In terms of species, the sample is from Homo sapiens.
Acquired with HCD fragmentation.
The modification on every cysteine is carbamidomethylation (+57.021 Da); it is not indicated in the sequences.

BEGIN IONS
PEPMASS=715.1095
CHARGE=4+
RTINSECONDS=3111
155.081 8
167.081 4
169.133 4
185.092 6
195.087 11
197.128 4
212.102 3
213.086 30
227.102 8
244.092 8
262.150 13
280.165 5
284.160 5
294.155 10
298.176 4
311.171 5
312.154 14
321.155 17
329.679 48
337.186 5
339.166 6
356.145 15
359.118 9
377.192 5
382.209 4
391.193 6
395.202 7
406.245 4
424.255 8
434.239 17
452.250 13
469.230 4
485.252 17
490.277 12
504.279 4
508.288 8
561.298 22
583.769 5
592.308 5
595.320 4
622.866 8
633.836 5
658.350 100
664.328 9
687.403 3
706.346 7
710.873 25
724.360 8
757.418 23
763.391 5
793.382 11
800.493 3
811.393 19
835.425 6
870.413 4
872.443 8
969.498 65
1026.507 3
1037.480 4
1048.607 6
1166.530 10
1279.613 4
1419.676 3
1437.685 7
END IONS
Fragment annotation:
mz,ion
155.081,int PG
167.081,int SP-H2O
169.133,int VP-CO
185.092,int SP
195.087,b2
197.128,int VP
213.086,int PD
227.102,int PE
262.150,y2
280.165,int PSL-H2O
294.155,b3
298.176,int PSL
312.154,int PDV
329.679,y6++
339.166,int PGPS
356.145,int PEE
377.192,b4-H2O
391.193,y3
395.202,b4
452.250,int PGPSL
469.230,int PEEL
485.252,y9++
490.277,b5-H2O
504.279,y4
508.288,b5
561.298,y5
583.769,b11++
595.320,b6
633.836,y12++
658.350,y6
706.346,b7-H2O
710.873,y14++
724.360,b7
757.418,y7
793.382,b8-H2O
811.393,b8
872.443,y8
969.498,y9
1037.480,b10
1166.530,b11
1279.613,b12
1419.676,b14-H2O
1437.685,b14
Best match: GHVTISESPEELGTPGPSLPDVPGIESR
Match confidence: 99%
Other candidates: none in contention
Mods: none; Theoretical neutral mass: 2856.4141 Da; Error: -1.8 ppm; Explained intensity: 81%; Bond coverage: 20 of 27; Protein: Reticulon-1 (RTN1, Q16799); Taxon: Homo sapiens; Neutral mass: 2856.409 Da; Order not fixed by the main ion series: G1-H2, P9-E10, G13-T14, P15-G16, P17-L19, S27-R28